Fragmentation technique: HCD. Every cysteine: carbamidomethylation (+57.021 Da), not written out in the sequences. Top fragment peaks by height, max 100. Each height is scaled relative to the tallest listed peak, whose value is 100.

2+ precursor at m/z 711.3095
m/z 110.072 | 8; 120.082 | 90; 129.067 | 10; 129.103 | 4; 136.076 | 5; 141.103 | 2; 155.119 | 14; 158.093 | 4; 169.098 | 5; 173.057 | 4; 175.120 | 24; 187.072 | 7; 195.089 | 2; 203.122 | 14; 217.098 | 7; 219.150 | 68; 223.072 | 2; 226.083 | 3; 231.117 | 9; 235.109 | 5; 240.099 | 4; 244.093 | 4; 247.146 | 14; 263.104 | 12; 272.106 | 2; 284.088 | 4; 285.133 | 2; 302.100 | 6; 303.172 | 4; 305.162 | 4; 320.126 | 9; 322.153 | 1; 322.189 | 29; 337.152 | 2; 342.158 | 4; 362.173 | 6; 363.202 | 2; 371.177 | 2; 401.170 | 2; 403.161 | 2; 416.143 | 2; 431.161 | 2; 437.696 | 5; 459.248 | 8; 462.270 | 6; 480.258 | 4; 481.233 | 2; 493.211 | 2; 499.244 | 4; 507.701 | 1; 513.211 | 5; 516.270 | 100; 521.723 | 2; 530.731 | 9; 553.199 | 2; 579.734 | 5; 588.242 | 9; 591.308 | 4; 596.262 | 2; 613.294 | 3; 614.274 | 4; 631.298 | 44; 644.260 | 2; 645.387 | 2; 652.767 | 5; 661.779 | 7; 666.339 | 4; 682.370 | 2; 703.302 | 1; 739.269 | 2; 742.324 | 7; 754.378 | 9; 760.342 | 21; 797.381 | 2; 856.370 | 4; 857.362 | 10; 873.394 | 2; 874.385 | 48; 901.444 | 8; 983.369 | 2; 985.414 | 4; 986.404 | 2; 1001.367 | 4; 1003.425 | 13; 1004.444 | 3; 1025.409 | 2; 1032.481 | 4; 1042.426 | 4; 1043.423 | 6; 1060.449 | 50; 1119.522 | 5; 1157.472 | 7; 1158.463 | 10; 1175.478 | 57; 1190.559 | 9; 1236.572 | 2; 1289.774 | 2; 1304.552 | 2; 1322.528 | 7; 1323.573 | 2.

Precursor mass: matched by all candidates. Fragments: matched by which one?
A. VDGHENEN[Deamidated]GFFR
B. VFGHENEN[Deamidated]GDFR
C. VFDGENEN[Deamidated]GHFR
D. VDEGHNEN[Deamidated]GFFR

(C)

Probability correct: 99%
Peak labels:
m/z 175.120: y1
m/z 322.189: y2
m/z 459.248: y3
m/z 516.270: y4
m/z 631.298: y5
m/z 760.342: y6
m/z 874.385: y7
m/z 437.696: y7²⁺
m/z 1003.425: y8
m/z 1060.449: y9
m/z 530.731: y9²⁺
m/z 1175.478: y10
m/z 588.242: y10²⁺
m/z 661.779: y11²⁺
m/z 247.146: b2
m/z 362.173: b3
m/z 158.093: y1-NH3
m/z 305.162: y2-NH3
m/z 499.244: y4-NH3
m/z 614.274: y5-NH3
m/z 742.324: y6-H2O
m/z 856.370: y7-H2O
m/z 857.362: y7-NH3
m/z 985.414: y8-H2O
m/z 986.404: y8-NH3
m/z 493.211: y8-H2O²⁺
m/z 1043.423: y9-NH3
m/z 521.723: y9-H2O²⁺
m/z 1157.472: y10-H2O
m/z 579.734: y10-NH3²⁺
m/z 652.767: y11-H2O²⁺
m/z 219.150: a2
m/z 173.057: int. DG
m/z 187.072: int. GE
m/z 195.089: int. GH
m/z 226.083: int. EN-H2O
m/z 235.109: int. FD-CO
m/z 244.093: int. EN
m/z 263.104: int. FD
m/z 284.088: int. DGE-H2O
m/z 302.100: int. DGE
m/z 320.126: int. FDG
m/z 342.158: int. GHF
m/z 416.143: int. DGEN
m/z 110.072: imm H
m/z 120.082: imm F